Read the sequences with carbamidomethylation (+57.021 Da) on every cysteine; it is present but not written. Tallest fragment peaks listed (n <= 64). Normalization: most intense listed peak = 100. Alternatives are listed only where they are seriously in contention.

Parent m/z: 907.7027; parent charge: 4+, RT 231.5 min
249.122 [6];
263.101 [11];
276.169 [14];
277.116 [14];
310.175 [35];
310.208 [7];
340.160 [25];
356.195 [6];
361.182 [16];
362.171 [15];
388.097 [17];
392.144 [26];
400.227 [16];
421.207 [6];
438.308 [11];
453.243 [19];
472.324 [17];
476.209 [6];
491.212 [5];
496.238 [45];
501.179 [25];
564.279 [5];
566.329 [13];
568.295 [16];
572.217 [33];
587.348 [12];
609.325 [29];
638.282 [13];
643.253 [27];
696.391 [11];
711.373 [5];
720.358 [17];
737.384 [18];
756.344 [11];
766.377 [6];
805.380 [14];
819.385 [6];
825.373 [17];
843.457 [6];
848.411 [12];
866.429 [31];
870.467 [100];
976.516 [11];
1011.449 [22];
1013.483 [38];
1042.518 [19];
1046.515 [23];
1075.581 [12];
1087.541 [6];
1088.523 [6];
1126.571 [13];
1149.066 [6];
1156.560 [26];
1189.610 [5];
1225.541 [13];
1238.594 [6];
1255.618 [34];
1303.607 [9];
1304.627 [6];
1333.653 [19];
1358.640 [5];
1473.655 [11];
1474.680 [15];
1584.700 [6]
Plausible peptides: {"FDEFKPLVEEPQNLIK(+43.01)QNCELFEQLGEYK": 0.75, "(+43.01)-FDEFKPLVEEPQNLIKQNCELFEQLGEYK": 0.10}
Protein match: Albumin (ALB, P02768)
Protein positions: 398-426
Species: Homo sapiens
Observed mass: 3626.782 Da
Labelled peaks, assuming the first: 263.101 = b2 | 310.175 = y2 | 340.160 = int. PQN | 356.195 = int. QNL | 392.144 = b3 | 421.207 = y3-H2O | 438.308 = int. KPLV | 453.243 = int. PQNL | 496.238 = y4 | 566.329 = int. PQNLI | 568.295 = int. PLVEE | 609.325 = y5 | 720.358 = y6-NH3 | 737.384 = y6 | 756.344 = y12-H2O²⁺ | 766.377 = y18³⁺ | 848.411 = y7-H2O | 866.429 = y7 | 976.516 = b8 | 1013.483 = y8 | 1087.541 = b9-H2O | 1088.523 = b9-NH3 | 1126.571 = y9 | 1149.066 = y18²⁺ | 1238.594 = y10-NH3 | 1255.618 = y10

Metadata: The sample derives from Homo sapiens. Sample details: material: colon mucosa biopsy; clinical group: rheumatoid arthritis, gastrointestinal healthy; method: label-free LC-MS/MS, Q Exactive Plus, positive DDA. Peptides were fragmented with HCD.